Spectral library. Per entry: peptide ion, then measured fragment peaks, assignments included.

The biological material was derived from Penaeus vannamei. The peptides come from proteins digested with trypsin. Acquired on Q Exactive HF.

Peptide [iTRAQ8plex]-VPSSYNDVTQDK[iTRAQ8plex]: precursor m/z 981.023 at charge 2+
110.071:6  138.055:6  139.086:14
141.093:37  143.099:8  145.100:12
147.110:35  149.116:15  156.076:4
157.097:7  159.104:13  160.087:5
161.110:4  163.110:7  175.119:13
201.183:21  203.184:31  204.086:4
205.190:11  219.193:17  221.194:25
223.200:10  253.130:5  286.141:6
301.414:4  304.224:9  305.207:33
323.219:8  376.281:17(a1)  403.272:5
404.274:100(b1)  420.232:5  425.212:5
431.284:5  451.313:43(y1)  556.315:4
563.259:9  566.342:6(y2)  640.868:15
664.256:4(int PSSYND)  667.315:7  683.408:9
697.405:5  710.386:4  748.465:8
766.476:8  782.457:4  782.963:7
791.370:8  795.449:10(y4)  881.465:4
894.520:5(y5)  962.532:5  963.483:5
972.493:5  1107.450:4  1123.577:4(y7)
1171.593:3  1253.574:6  1557.767:26(y11)
1559.738:4  1656.849:7  1657.798:11
1815.776:4
Confidence: 99%

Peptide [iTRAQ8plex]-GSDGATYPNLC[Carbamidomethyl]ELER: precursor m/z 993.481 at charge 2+
110.072:23  133.043:17(imm C(cam))  136.075:19(imm Y)
139.086:14  141.093:53  143.100:11
145.100:16  147.110:45  149.116:15
159.103:22  169.097:31  175.119:91(y1)
201.182:30  203.183:100  205.190:24
212.102:22  219.193:25  221.194:41
223.200:15  226.119:36  299.170:13
305.207:31(cleaved tag)  309.154:17  322.139:25
327.165:56  329.089:19  355.105:73
362.228:61(b1)  367.197:14  373.116:99
393.177:13  395.191:22  403.161:15(int LC[Carbamidomethyl]E)
417.243:12(y3)  420.232:15  434.252:74
449.257:13(b2)  451.313:16  486.201:39
490.228:70  508.239:88  546.277:15(y4)
564.287:78(b3)  578.307:13  597.314:13
621.308:21(b4)  664.346:21(a5)  692.346:24(b5)
733.382:21  761.390:25  775.385:13(b6-H2O)
793.390:19(b6)  818.383:13  928.464:14(a7)
929.454:15  956.457:29(b7)  984.458:15(prec-H2O 2+)
984.969:20(prec-NH3 2+)  1030.495:53(y8)  1193.548:20(y9)
1294.589:15(y10)  1422.669:58(y12)  1681.751:54
1839.816:12
Confidence: 99%

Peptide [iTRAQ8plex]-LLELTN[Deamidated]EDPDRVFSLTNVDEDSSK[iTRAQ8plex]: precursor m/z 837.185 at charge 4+
102.055:18(imm E)  110.072:15  133.061:11
136.076:29  143.099:20  145.100:32
147.110:12  156.077:11  157.097:11
158.081:17  159.091:19  159.104:11
163.099:14  163.111:17  171.075:11
175.120:13  186.124:11(int NV-CO)  201.182:55
211.009:12  213.087:11(int DP)  214.121:13(int NV)
216.098:16(int TN)  217.082:19(int TN[Deamidated])  219.193:63
221.193:12  227.103:11  228.134:11
245.077:22(int N[Deamidated]E)  253.080:89  255.086:15
305.209:33  312.155:10  342.129:11(int EDP)
360.105:13(int N[Deamidated]ED)  404.277:14  413.166:12
418.294:56(b1)  437.256:28  451.316:100(y1)
502.743:21  508.334:15  531.379:21(b2)
536.325:77  538.349:43(y2)  568.290:18
625.383:50(y3)  660.422:34(b3)  740.416:35(y4)
773.514:21(b4)  801.423:11(b11 2+)  851.444:15(y5-H2O)
869.448:16(y5)  924.491:15(b13 2+)  959.010:15(b14-H2O 2+)
968.004:22(b14 2+)  984.473:33(y6)  989.588:14(b6)
1022.496:25  1024.541:18(b15 2+)  1030.523:12
1066.061:12(b16-H2O 2+)  1066.571:21(b16-NH3 2+)  1132.096:34(b17 2+)
1233.655:23(b8)
Confidence: 98%